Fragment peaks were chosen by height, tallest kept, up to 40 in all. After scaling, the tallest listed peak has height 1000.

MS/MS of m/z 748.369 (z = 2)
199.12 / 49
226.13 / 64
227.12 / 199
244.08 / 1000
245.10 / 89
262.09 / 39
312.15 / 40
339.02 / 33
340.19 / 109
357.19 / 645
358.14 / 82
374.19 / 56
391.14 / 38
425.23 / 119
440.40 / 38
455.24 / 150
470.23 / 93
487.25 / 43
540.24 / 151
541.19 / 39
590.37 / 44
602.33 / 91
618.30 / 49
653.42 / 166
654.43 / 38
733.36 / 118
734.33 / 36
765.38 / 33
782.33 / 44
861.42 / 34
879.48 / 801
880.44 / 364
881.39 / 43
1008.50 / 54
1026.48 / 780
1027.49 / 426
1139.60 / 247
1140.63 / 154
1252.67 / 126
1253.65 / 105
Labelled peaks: [(244.08, "b2"), (879.48, "y7"), (1026.48, "y8"), (357.19, "b3"), (1027.49, "y8 M+1"), (880.44, "y7 M+1"), (1139.60, "y9"), (227.12, "b2-NH3"), (653.42, "y5"), (1140.63, "y9 M+1"), (540.24, "y4"), (1252.67, "y10"), (425.23, "y3"), (340.19, "b3-NH3"), (1253.65, "y10 M+1"), (470.23, "b4"), (358.14, "b3 M+1"), (226.13, "b2-H2O"), (1008.50, "y8-H2O"), (782.33, "y6"), (262.09, "y2"), (541.19, "y4 M+1"), (440.40, "y7^2"), (654.43, "y5 M+1"), (861.42, "y7-H2O"), (765.38, "y6-NH3")]
Top hit: DQLIFPEIDYDK
Estimated probability: 99%
Molecular formula: C69H102N14O23
Bond coverage: 9 of 11
Neutral mass: 1494.723 Da

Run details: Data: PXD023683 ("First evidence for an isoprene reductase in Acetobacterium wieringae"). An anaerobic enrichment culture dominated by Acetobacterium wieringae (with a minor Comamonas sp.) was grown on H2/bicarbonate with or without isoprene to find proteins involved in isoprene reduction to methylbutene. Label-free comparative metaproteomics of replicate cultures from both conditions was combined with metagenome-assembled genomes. The sample: organism: enrichment culture (Acetobacterium wieringae and Comamonas sp.); material: cells; medium: H2/bicarbonate minimal medium; treatment: no isoprene; time: 10 days. The proteins had been digested by trypsin. The instrument was Orbitrap Fusion Lumos, and the fragmentation method was HCD. Low-resolution MS/MS; allow 0.5 m/z on fragment masses.